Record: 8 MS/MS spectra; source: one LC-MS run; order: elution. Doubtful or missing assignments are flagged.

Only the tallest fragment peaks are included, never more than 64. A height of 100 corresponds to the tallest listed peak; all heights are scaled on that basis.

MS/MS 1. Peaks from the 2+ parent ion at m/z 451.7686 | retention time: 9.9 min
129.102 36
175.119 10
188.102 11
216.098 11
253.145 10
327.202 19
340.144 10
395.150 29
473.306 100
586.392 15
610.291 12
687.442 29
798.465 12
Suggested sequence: NTTIPTKK
Match confidence: 0.85
Alternative assignments: other (0.15)
Chemical formula: C39H71N11O13
Cleavages seen: 3 of 7
Neutral mass: 901.523 Da
Assignments: y4 = 473.306, y1-H2O = 129.102, y6 = 687.442, int(PTK) = 327.202, y5 = 586.392, a2 = 188.102, b2 = 216.098

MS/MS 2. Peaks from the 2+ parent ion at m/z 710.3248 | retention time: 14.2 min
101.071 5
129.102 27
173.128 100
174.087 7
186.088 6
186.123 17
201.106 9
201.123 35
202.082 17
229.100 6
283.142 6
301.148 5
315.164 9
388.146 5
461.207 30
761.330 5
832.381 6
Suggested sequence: TVNSGEADGKPMDV
Match confidence: 0.85
Alternative assignments: other (0.15)
Chemical formula: C57H94N16O24S
Cleavages seen: 4 of 13
Protein: Iron/copper transporter Atx1, putative (AFUA_1G08880, Q4WTL5)
Neutral mass: 1418.635 Da
Assignments: a2 = 173.128, b2 = 201.123, y4 = 461.207, int(NS) = 202.082, int(GK) = 186.123, b3 = 315.164, int(PM-CO) = 201.106, int(NS-CO) = 174.087, y8 = 832.381, int(PM) = 229.100, int(VNS-H2O) = 283.142, int(NSGE) = 388.146, int(VNS) = 301.148

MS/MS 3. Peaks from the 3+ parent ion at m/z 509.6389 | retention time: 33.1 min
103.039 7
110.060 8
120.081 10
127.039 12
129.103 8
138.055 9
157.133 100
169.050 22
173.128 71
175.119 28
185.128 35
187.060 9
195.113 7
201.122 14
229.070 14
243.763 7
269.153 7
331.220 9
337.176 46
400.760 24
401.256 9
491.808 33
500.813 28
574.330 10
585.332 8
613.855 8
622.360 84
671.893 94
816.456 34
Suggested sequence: AIVGASLDVIKERR
Match confidence: 0.90
Chemical formula: C66H119N21O20
Cleavages seen: 5 of 13
Neutral mass: 1525.895 Da
Assignments: a2 = 157.133, y12++ = 671.893, y11++ = 622.360, int(SL-CO) = 173.128, b2 = 185.128, y1 = 175.119, y6++ = 400.760, int(SL) = 201.122, y2 = 331.220, y10-NH3++ = 585.332

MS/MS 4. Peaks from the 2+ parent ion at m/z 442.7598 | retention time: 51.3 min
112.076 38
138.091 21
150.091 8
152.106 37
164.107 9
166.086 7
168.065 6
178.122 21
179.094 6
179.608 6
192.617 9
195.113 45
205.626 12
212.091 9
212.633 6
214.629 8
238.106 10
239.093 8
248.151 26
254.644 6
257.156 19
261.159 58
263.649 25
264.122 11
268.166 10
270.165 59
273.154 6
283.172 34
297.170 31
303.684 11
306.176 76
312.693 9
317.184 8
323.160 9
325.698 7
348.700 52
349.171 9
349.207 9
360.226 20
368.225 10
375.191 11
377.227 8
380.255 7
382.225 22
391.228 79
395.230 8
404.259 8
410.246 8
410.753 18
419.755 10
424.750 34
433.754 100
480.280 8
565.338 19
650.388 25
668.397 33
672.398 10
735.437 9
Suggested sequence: unknown
Neutral mass: 883.505 Da

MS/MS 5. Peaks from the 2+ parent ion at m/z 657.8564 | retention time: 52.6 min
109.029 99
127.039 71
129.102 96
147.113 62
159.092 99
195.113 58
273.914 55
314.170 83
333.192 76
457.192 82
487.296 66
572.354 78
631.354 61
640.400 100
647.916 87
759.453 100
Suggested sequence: [Acetyl]-ADIDVKVAQWK
Match confidence: 0.90
Chemical formula: C60H95N15O18
Cleavages seen: 5 of 10
Protein: Ribosomal protein L14 (AFUA_6G03830, Q4WD82)
Neutral mass: 1313.698 Da
Assignments: y6 = 759.453, imm W = 159.092, y1-H2O = 129.102, a3 = 314.170, b4 = 457.192, y2 = 333.192, y1 = 147.113, y5 = 631.354

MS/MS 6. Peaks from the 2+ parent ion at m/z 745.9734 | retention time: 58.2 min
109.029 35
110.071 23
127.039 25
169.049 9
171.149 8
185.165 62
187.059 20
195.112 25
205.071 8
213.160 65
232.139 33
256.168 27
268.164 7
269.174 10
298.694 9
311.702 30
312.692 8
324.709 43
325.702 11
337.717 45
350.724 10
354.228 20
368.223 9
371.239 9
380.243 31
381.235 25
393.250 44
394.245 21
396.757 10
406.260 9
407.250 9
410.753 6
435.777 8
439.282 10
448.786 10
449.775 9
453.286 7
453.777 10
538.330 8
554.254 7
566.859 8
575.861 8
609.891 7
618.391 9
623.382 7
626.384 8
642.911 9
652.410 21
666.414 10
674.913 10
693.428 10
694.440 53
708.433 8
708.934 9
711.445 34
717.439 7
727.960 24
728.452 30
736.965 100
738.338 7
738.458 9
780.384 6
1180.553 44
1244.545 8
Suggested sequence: unidentified
Neutral mass: 1489.932 Da

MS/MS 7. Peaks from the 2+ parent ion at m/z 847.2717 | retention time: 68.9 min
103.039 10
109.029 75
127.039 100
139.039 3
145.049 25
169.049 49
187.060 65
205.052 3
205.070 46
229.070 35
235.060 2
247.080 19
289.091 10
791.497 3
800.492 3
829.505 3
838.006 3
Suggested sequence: not identified
Neutral mass: 1692.529 Da

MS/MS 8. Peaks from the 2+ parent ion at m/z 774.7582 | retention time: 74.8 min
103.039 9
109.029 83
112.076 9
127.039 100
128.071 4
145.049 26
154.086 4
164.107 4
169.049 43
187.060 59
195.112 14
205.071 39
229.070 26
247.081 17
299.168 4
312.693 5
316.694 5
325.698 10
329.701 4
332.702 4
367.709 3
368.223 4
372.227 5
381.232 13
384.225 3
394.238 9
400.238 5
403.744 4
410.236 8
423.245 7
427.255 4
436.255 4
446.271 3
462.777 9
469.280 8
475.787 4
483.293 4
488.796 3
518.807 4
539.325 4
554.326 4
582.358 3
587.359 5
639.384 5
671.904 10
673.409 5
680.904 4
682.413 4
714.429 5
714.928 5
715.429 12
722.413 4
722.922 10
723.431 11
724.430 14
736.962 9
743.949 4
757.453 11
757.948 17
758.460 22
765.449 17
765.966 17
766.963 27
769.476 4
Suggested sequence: no confident match
Neutral mass: 1547.502 Da

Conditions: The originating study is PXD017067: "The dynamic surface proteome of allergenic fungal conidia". Digest: trypsin. Note that the instrument was Q Exactive.